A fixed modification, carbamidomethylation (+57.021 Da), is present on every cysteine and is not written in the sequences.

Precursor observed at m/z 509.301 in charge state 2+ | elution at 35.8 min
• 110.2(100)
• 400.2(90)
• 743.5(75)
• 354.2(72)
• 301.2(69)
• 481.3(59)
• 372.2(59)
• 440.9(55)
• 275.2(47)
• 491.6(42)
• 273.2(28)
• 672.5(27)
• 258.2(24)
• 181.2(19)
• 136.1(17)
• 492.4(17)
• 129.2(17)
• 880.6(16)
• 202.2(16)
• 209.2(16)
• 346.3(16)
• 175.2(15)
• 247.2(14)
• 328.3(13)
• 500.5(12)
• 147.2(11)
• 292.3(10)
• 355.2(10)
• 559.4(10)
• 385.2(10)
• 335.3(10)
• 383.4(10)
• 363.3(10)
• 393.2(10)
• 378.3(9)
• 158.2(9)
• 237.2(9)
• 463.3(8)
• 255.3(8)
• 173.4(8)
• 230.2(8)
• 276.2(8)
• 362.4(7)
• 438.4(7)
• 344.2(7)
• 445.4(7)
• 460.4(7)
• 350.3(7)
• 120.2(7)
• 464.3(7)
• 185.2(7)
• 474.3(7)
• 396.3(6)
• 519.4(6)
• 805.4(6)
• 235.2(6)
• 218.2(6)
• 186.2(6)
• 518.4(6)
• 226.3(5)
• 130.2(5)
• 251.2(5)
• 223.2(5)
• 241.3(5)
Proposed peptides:
#1 HHALVATIR, probability 99%
Mods: none
Calculated monoisotopic mass: 1016.5879 Da
Bond coverage: 6 of 8
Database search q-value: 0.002
Observed mass: 1016.587 Da
Stretches of unproven order: A6-I8
Ion assignments: 743.5 = y7; 372.2 = y7++ or y3-NH3; 440.9 = y8++; 275.2 = b2; 672.5 = y6; 258.2 = b2-NH3; 880.6 = y8; 346.3 = b3; 175.2 = y1; 247.2 = a2; 328.3 = b3-H2O; 500.5 = parent-H2O++; 559.4 = y5; 158.2 = y1-NH3; 460.4 = y4

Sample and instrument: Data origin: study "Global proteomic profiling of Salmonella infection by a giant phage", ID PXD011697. Organism of origin: Salmonella phage SPN3US. Experimental condition: material: cells; medium: M9CA medium with glucose. Digestion of the proteins employed trypsin. Instrument used: Orbitrap Fusion Lumos. Low-resolution MS/MS; allow 0.5 m/z on fragment masses.